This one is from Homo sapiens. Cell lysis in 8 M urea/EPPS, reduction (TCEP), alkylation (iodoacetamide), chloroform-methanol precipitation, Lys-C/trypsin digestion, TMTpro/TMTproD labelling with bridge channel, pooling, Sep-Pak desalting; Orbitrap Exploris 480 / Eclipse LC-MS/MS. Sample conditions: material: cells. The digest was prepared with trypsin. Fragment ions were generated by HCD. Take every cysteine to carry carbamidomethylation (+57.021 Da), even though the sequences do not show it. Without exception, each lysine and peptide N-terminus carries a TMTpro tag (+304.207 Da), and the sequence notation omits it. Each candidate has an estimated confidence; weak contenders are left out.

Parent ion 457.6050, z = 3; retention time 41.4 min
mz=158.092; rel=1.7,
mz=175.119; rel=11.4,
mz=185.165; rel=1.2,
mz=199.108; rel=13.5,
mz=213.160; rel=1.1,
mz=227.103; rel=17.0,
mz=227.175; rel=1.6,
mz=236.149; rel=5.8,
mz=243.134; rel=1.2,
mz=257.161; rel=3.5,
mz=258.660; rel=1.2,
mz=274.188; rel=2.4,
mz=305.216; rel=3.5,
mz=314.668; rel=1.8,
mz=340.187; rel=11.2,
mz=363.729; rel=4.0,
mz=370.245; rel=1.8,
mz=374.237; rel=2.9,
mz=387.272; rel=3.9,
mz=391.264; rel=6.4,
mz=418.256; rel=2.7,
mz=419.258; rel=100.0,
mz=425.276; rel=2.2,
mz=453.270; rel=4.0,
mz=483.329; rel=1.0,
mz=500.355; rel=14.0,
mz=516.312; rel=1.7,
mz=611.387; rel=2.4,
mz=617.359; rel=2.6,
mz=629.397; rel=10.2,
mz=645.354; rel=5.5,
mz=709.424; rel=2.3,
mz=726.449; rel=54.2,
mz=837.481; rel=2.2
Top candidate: NPEPELLVR
Match confidence: very strong
Monoisotopic mass: 1369.7890 Da
Error: +3.0 ppm
Share of listed intensity explained: 95%
Cleavages seen: 8 of 8
Protein's organism: Homo sapiens
Precursor neutral mass: 1369.793 Da
Labelled peaks: {"175.119": "y1", "274.188": "y2", "387.272": "y3", "500.355": "y4", "629.397": "y5", "726.449": "y6", "363.729": "y6++", "419.258": "b1", "516.312": "b2", "645.354": "b3", "158.092": "y1-NH3", "257.161": "y2-NH3", "370.245": "y3-NH3", "483.329": "y4-NH3", "611.387": "y5-H2O", "709.424": "y6-NH3", "837.481": "y7-H2O", "391.264": "a1", "617.359": "a3", "185.165": "internal LV-CO", "199.108": "internal PE-CO", "213.160": "internal LV", "227.103": "internal PE", "227.175": "internal LL", "243.134": "internal EL", "340.187": "internal PEL", "453.270": "internal PELL", "305.216": "cleaved tag"}